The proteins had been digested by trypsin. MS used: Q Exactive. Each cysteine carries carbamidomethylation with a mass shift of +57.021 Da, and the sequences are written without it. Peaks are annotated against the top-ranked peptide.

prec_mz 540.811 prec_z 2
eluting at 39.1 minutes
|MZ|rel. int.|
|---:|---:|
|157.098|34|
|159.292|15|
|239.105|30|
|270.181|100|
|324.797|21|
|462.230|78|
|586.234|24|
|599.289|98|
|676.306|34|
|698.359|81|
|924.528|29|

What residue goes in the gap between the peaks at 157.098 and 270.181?
Spacing 113.083 -> leucine or isoleucine (L/I), residue mass 113.084.

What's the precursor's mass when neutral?
Multiplying (m/z − 1.00728) by 2 gives a neutral mass of 1079.607 Da.

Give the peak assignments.
| m/z | ion |
|---|---|
| 462.230 | y5 |
| 599.289 | y6 |
| 698.359 | y7 |
| 924.528 | y9 |
| 157.098 | b2 |
| 270.181 | b3 |

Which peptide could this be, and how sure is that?
GVLLVHSGNGK [99%]

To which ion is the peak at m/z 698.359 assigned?
Ion y7 is the peak at m/z 698.359: the last 7 residues (VHSGNGK), charge 1+.

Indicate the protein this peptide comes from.
Corrinoid adenosyltransferase (cobO, Q9I472), residues 34 to 44.